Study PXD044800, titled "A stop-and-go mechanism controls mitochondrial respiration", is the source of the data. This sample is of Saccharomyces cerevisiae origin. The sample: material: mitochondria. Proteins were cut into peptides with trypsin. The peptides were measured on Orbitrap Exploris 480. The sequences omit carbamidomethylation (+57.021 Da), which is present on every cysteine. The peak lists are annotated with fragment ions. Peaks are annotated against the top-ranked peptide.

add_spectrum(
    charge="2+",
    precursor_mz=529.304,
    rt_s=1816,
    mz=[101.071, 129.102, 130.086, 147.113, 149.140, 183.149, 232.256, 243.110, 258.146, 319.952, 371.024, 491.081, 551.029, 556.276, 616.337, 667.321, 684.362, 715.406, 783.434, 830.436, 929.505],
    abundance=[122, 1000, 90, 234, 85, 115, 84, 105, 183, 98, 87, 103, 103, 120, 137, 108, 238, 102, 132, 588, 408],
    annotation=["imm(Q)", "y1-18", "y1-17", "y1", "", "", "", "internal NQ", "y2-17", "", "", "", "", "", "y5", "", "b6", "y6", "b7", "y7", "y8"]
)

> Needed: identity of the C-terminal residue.
K = lysine.

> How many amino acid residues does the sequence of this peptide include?
Its length is 9 residues.

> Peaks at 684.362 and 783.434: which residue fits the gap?
The two peaks differ by 99.072; this matches valine (V), residue mass 99.068.

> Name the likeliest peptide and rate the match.
1. KVDVNQVQK - very strong, 99%

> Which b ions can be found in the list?
b6 and b7.

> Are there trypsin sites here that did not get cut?
No cut occurred after K1, so the count is 1.

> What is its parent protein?
Altered inheritance of mitochondria protein 39, mitochondrial (AIM39, Q08223), residues 205 to 213.

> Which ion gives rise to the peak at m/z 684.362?
The ion at m/z 684.362 is b6, corresponding to the first 6 residues (KVDVNQ), charge 1+.